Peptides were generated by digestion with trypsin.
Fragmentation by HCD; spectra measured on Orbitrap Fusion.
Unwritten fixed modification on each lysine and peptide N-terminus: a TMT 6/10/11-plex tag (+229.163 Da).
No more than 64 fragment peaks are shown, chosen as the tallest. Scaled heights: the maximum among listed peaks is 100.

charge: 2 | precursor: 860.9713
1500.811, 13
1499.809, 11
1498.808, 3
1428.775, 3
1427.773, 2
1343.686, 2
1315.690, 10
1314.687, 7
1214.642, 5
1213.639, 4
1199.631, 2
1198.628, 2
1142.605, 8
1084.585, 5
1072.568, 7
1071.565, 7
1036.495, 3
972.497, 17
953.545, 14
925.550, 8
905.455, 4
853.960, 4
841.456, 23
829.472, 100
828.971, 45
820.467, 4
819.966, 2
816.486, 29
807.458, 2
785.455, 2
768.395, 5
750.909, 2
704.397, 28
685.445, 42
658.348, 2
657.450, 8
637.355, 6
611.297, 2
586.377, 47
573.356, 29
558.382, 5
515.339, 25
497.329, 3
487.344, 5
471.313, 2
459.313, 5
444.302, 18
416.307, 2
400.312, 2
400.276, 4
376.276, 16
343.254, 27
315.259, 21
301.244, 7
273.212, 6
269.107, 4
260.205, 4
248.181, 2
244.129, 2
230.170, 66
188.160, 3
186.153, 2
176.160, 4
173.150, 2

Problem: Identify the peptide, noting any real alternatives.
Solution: ITAAVMHMGGM(+15.99)K
Assignment confidence: near certain
Could also be: none

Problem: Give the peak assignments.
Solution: 230.170 [tag ion]; 244.129 [internal-TAA]; 315.259 [a1]; 343.254 [b1]; 376.276 [y1]; 416.307 [a2]; 444.302 [b2]; 459.313 [y2-CH4SO]; 487.344 [a3]; 497.329 [b3-H2O]; 515.339 [b3]; 558.382 [a4]; 573.356 [y4-CH4SO]; 586.377 [b4]; 637.355 [y4]; 657.450 [a5]; 685.445 [b5]; 704.397 [y5-CH4SO]; 768.395 [y5]; 816.486 [b6]; 828.971 [precursor-CH4SO 2+]; 841.456 [y6-CH4SO]; 905.455 [y6]; 925.550 [a7]; 953.545 [b7]; 972.497 [y7-CH4SO]; 1036.495 [y7]; 1071.565 [y8-CH4SO]; 1072.568 [y8-CH4SO M+1]; 1084.585 [b8]; 1142.605 [y9-CH4SO]; 1198.628 [b10]; 1199.631 [b10 M+1]; 1213.639 [y10-CH4SO]; 1214.642 [y10-CH4SO M+1]; 1314.687 [y11-CH4SO]; 1315.690 [y11-CH4SO M+1]